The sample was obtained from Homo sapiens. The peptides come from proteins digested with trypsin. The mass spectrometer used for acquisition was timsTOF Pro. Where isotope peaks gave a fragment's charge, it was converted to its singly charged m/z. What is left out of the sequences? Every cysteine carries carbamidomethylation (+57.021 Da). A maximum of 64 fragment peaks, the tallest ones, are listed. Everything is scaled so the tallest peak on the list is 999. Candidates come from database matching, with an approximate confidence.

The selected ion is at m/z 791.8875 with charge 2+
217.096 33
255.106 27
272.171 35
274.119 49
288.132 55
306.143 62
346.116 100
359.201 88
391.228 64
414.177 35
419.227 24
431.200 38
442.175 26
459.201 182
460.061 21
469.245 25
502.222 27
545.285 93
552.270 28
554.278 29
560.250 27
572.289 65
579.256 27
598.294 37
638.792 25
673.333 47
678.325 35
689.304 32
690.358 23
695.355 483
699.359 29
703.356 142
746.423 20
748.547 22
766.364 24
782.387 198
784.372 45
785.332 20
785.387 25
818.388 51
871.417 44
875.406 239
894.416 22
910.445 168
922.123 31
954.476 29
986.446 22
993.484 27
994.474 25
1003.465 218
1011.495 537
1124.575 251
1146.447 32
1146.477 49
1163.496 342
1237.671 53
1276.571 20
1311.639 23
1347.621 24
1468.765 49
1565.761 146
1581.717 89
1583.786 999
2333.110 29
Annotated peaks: y4 (598.29) | y5 (695.36) | y6 (782.39) | y7 (910.45) | y8 (1011.50) | y9 (1124.58) | y10 (1237.67) | y11^2 (699.36) | b3 (346.12) | b4 (459.20) | b5 (572.29) | b6 (673.33) | y5-NH3 (678.33) | y8-H2O (993.48) | y8-NH3 (994.47) | b4-NH3 (442.18) | b5-H2O (554.28) | b7-NH3 (784.37)
Rank 1: GQCLITQSPPYYR [confident]
PTMs: only the fixed ones
Calculated mass: 1581.7610 Da
Precursor mass error: -0.3 ppm
Intensity explained: 40%
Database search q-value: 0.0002
Source protein: Factor VII-activating protease (HABP2, Q14520)
Species: Homo sapiens
Neutral mass: 1581.760 Da